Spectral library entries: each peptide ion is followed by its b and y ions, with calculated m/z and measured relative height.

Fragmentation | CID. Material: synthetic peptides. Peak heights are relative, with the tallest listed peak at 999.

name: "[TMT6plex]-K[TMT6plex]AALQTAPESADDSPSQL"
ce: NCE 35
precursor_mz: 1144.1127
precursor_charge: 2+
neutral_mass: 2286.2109
mz: [444.25, 531.28, 587.43, 646.30, 658.47, 684.92, 728.43, 729.50, 761.33, 763.95, 821.46, 832.37, 842.59, 878.98, 919.40, 922.49, 970.64, 1014.54, 1048.44, 1071.69, 1078.57, 1145.50, 1216.53, 1239.78, 1317.58, 1368.83, 1445.64, 1455.86, 1526.89, 1558.72, 1629.76, 1641.92, 1700.80, 1756.95, 1843.98]
intensity: [120, 80, 150, 10, 80, 90, 80, 130, 20, 40, 330, 30, 210, 999, 60, 360, 390, 190, 20, 500, 509, 20, 90, 10, 20, 200, 40, 70, 100, 20, 20, 110, 20, 200, 170]
assignment: ["y4+", "y5+", "b1+", "y6+", "b2+", "b9++", "b10++", "b3+", "y7+", "b11++", "b12++", "y8+", "b4+", "b13++", "y9+", "b14++", "b5+", "b16++", "y10+", "b6+", "b17++", "y11+", "y12+", "b8+", "y13+", "b9+", "y14+", "b10+", "b11+", "y15+", "y16+", "b12+", "y17+", "b13+", "b14+"]

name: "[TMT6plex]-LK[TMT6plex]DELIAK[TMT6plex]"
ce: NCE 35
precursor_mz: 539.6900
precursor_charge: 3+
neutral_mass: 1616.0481
mz: [343.25, 350.76, 376.28, 408.27, 447.31, 459.28, 472.79, 529.34, 560.40, 585.88, 621.40, 637.91, 673.48, 700.51, 802.52, 815.54, 917.55]
intensity: [50, 30, 70, 999, 190, 40, 310, 250, 130, 250, 100, 70, 90, 20, 230, 10, 20]
assignment: ["b1+", "b2++", "y1+", "b3++", "y2+", "y6++", "b4++", "b5++", "y3+", "b6++", "b7++", "y7++", "y4+", "b2+", "y5+", "b3+", "y6+"]

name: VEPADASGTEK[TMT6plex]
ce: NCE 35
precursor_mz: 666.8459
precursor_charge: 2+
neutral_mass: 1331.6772
mz: [376.28, 505.32, 512.24, 552.79, 583.27, 606.37, 617.31, 750.42, 821.46, 828.37, 936.48, 957.42, 1104.57]
intensity: [40, 30, 10, 999, 30, 20, 20, 60, 30, 10, 20, 10, 30]
assignment: ["y1+", "y2+", "b5+", "y9++", "b6+", "y3+", "y10++", "y5+", "y6+", "b9+", "y7+", "b10+", "y9+"]

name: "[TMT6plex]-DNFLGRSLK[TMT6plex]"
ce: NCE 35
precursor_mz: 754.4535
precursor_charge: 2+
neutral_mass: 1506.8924
mz: [345.20, 376.28, 459.24, 489.36, 525.34, 566.82, 576.39, 582.36, 606.31, 719.39, 732.49, 789.51, 902.60, 932.52, 1019.55, 1049.67, 1132.63, 1163.71]
intensity: [40, 50, 20, 20, 10, 10, 60, 999, 30, 30, 40, 30, 20, 30, 10, 10, 20, 40]
assignment: ["b1+", "y1+", "b2+", "y2+", "y7++", "b8++", "y3+", "y8++", "b3+", "b4+", "y4+", "y5+", "y6+", "b6+", "b7+", "y7+", "b8+", "y8+"]

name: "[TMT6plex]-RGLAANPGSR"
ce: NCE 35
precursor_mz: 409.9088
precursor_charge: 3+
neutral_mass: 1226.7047
mz: [131.58, 175.12, 193.64, 208.62, 222.15, 262.15, 265.64, 278.69, 301.16, 314.21, 319.17, 336.67, 349.73, 386.27, 393.22, 416.23, 443.29, 455.28, 483.79, 527.30, 530.27, 556.38, 601.31, 627.41, 672.34, 698.45, 785.43, 812.49, 842.45]
intensity: [80, 639, 120, 386, 133, 107, 53, 146, 80, 546, 386, 160, 786, 400, 919, 999, 80, 226, 866, 799, 320, 133, 213, 120, 93, 160, 40, 173, 67]
assignment: ["y2++", "y1+", "b1++", "y4++", "b2++", "y2+", "y5++", "b3++", "y6++", "b4++", "y3+", "y7++", "b5++", "b1+", "y8++", "y4+", "b2+", "b7++", "b8++", "b9++", "y5+", "b3+", "y6+", "b4+", "y7+", "b5+", "y8+", "b6+", "y9+"]

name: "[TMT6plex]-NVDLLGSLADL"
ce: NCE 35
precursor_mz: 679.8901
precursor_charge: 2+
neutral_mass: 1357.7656
mz: [247.13, 318.17, 431.25, 443.28, 518.28, 558.31, 575.30, 688.39, 784.48, 801.47, 841.50, 916.50, 928.53, 1041.61, 1112.65, 1227.68]
intensity: [97, 129, 193, 97, 97, 999, 451, 97, 967, 32, 193, 32, 580, 387, 129, 97]
assignment: ["y2+", "y3+", "y4+", "b2+", "y5+", "b3+", "y6+", "y7+", "b5+", "y8+", "b6+", "y9+", "b7+", "b8+", "b9+", "b10+"]

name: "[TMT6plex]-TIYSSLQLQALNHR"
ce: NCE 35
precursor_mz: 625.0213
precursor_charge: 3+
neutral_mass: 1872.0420
mz: [331.22, 490.28, 546.82, 590.33, 607.37, 610.34, 633.85, 694.40, 715.38, 738.40, 771.92, 781.43, 849.97, 851.48, 894.51, 979.54, 1022.57, 1092.63, 1135.66, 1263.71]
intensity: [34, 34, 102, 51, 237, 914, 34, 237, 34, 999, 17, 796, 102, 660, 372, 169, 508, 34, 135, 17]
assignment: ["b1+", "y8++", "y9++", "y10++", "b3+", "y5+", "y11++", "b4+", "y12++", "y6+", "y13++", "b5+", "b13++", "y7+", "b6+", "y8+", "b7+", "y9+", "b8+", "b9+"]

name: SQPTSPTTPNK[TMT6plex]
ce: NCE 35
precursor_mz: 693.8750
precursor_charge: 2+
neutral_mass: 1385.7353
mz: [216.10, 376.28, 414.20, 443.76, 487.28, 501.23, 586.33, 587.37, 598.28, 650.36, 800.38, 886.52, 973.55, 1171.65]
intensity: [10, 10, 10, 20, 20, 40, 999, 340, 10, 60, 50, 180, 30, 40]
assignment: ["b2+", "y1+", "b4+", "y6++", "y7++", "b5+", "y9++", "y3+", "b6+", "y10++", "b8+", "y6+", "y7+", "y9+"]

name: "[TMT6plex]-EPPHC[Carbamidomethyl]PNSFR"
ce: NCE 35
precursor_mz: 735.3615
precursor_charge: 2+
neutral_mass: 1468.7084
mz: [359.21, 390.68, 409.22, 425.71, 456.27, 459.21, 507.73, 531.26, 556.26, 574.77, 620.32, 648.31, 690.38, 780.35, 850.41, 917.40, 1014.46, 1061.50, 1111.51, 1295.60]
intensity: [490, 10, 10, 10, 40, 190, 90, 20, 829, 10, 180, 10, 80, 130, 80, 60, 90, 10, 999, 30]
assignment: ["b1+", "y6++", "y3+", "b5++", "b2+", "y7++", "y8++", "b7++", "y9++", "b8++", "y5+", "b9++", "b4+", "y6+", "b5+", "y7+", "y8+", "b7+", "y9+", "b9+"]

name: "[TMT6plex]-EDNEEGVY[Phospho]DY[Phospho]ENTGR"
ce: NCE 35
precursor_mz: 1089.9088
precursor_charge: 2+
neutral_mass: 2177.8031
mz: [359.21, 447.23, 474.24, 576.27, 588.28, 589.18, 717.33, 796.27, 819.30, 846.37, 903.39, 910.81, 934.33, 1002.46, 1177.36, 1245.49, 1276.43, 1333.45, 1360.51, 1462.49, 1591.53, 1603.54, 1705.58, 1732.59, 1820.60, 1846.63, 1947.68]
intensity: [100, 40, 549, 80, 290, 40, 230, 80, 659, 999, 280, 30, 330, 460, 280, 150, 90, 519, 509, 60, 30, 70, 370, 30, 70, 10, 20]
assignment: ["b1+", "y4+", "b2+", "y5+", "b3+", "y8++", "b4+", "y12++", "y6+", "b5+", "b6+", "y14++", "y7+", "b7+", "y8+", "b8+", "y9+", "y10+", "b9+", "y11+", "y12+", "b10+", "y13+", "b11+", "y14+", "b12+", "b13+"]

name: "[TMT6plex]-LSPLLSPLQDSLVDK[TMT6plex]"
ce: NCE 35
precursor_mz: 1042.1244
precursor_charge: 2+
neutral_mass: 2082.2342
mz: [343.25, 376.28, 430.29, 491.30, 527.34, 590.37, 622.36, 640.42, 665.87, 703.46, 753.51, 790.49, 827.48, 840.54, 871.00, 905.51, 937.59, 1033.57, 1050.68, 1146.66, 1178.73, 1243.71, 1293.76, 1330.74, 1380.79, 1443.83, 1493.88, 1556.91, 1592.95, 1653.96, 1707.97, 1740.99]
intensity: [130, 509, 330, 160, 20, 130, 40, 400, 10, 60, 639, 999, 90, 619, 60, 190, 20, 10, 40, 70, 100, 839, 629, 629, 40, 160, 90, 30, 110, 280, 350, 140]
assignment: ["b1+", "y1+", "b2+", "y2+", "b3+", "y3+", "y9++", "b4+", "y10++", "y4+", "b5+", "y5+", "y13++", "b6+", "y14++", "y6+", "b7+", "y7+", "b8+", "y8+", "b9+", "y9+", "b10+", "y10+", "b11+", "y11+", "b12+", "y12+", "b13+", "y13+", "b14+", "y14+"]

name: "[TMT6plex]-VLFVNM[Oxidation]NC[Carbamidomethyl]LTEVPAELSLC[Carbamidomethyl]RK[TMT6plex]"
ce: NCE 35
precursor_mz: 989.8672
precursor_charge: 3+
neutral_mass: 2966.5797
mz: [329.24, 346.71, 376.28, 442.32, 446.77, 503.31, 532.38, 567.83, 589.39, 603.35, 651.87, 688.46, 692.41, 701.41, 765.93, 802.50, 805.49, 816.45, 873.00, 892.52, 949.54, 953.01, 1005.61, 1010.03, 1063.58, 1083.55, 1134.65, 1140.57, 1190.11, 1205.69, 1223.61, 1263.64, 1296.66, 1302.74, 1320.18, 1336.70, 1401.81, 1437.74, 1530.85, 1566.79, 1631.90, 1665.85, 1962.99]
intensity: [160, 10, 100, 240, 20, 240, 50, 40, 290, 10, 629, 480, 60, 460, 110, 220, 40, 180, 60, 120, 160, 150, 70, 160, 90, 100, 50, 330, 110, 60, 100, 210, 50, 999, 130, 80, 130, 20, 40, 120, 50, 140, 10]
assignment: ["b1+", "y3++", "y1+", "b2+", "y5++", "y6++", "y2+", "y7++", "b3+", "y8++", "y9++", "b4+", "y3+", "y10++", "y11++", "b5+", "y4+", "y12++", "y13++", "y5+", "b6+", "y14++", "y6+", "y15++", "b7+", "y16++", "y7+", "y17++", "y18++", "y8+", "b8+", "y19++", "b20++", "y9+", "y20++", "b9+", "y10+", "b10+", "y11+", "b11+", "y12+", "b12+", "b15+"]

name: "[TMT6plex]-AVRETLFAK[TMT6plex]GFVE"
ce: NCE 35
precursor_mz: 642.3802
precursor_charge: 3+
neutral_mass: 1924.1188
mz: [247.13, 278.69, 301.21, 343.21, 394.20, 400.28, 440.26, 450.28, 451.22, 513.79, 523.81, 556.38, 559.33, 570.34, 620.86, 685.42, 737.96, 763.43, 766.47, 786.47, 808.48, 812.97, 840.01, 879.51, 889.54, 899.55, 1026.58, 1046.62, 1117.66, 1139.67, 1240.71, 1369.76]
intensity: [78, 39, 39, 118, 98, 78, 20, 59, 39, 98, 118, 78, 137, 39, 999, 59, 216, 98, 274, 20, 137, 255, 333, 255, 216, 98, 118, 39, 39, 39, 39, 20]
assignment: ["y2+", "b3++", "b1+", "b4++", "y3+", "b2+", "y6++", "b6++", "y4+", "y7++", "b7++", "b3+", "b8++", "y8++", "y9++", "b4+", "b9++", "y11++", "b10++", "b5+", "y5+", "y12++", "b11++", "y6+", "b12++", "b6+", "y7+", "b7+", "b8+", "y8+", "y9+", "y10+"]

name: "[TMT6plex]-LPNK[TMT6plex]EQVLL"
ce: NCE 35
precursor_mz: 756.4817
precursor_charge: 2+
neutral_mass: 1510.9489
mz: [343.25, 344.25, 456.31, 520.83, 554.35, 585.36, 634.39, 690.93, 911.61, 958.61, 1040.65, 1072.66, 1168.71, 1169.71]
intensity: [210, 20, 30, 180, 10, 390, 999, 919, 10, 20, 30, 10, 30, 490]
assignment: ["b1+", "y3+", "b4++", "b5++", "b3+", "y8++", "b7++", "b8++", "b4+", "y6+", "b5+", "y7+", "b6+", "y8+"]